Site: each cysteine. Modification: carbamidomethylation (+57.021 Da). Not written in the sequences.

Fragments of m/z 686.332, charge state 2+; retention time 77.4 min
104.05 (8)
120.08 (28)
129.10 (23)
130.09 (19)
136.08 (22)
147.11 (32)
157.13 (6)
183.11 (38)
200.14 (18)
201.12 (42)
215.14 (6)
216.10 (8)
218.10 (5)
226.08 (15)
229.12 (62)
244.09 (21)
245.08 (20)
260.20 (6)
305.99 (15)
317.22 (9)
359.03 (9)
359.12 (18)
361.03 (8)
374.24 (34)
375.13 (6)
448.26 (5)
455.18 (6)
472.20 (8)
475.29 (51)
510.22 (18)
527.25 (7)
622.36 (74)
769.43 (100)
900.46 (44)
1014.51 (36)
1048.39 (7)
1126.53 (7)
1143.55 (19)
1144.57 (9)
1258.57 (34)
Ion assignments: y1 = 147.11, y2 = 260.20, y3 = 317.22, y4 = 374.24, y5 = 475.29, y6 = 622.36, y7 = 769.43, y8 = 900.46, y9 = 1014.51, y10 = 1143.55, y11 = 1258.57, b2 = 229.12, b4 = 472.20, y1-H2O = 129.10, y1-NH3 = 130.09, y10-NH3 = 1126.53, b4-NH3 = 455.18, a2 = 201.12, int TGG = 216.10, int EN-H2O = 226.08, int EN = 244.09, int DE = 245.08, int DEN = 359.12, int ENM = 375.13, imm(M) = 104.05, imm(F) = 120.08
Call: LDENMFFTGGIK (almost certain)
Formula: C62H94N14O19S; Matched intensity: 81%; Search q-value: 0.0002; Source protein: Uncharacterized protein (CD630_27160, Q183F1); Residues: 649-660; Taxon: Clostridioides difficile; Measured neutral mass: 1370.649 Da

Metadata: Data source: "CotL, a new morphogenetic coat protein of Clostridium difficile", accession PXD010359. Sampled organism(s): Clostridioides difficile 630. Sample details: strain: 630; material: spores; extract: total spore proteins, urea 8 M. Proteins were digested with trypsin. Fragmentation was carried out by HCD, with Q Exactive HF as the instrument.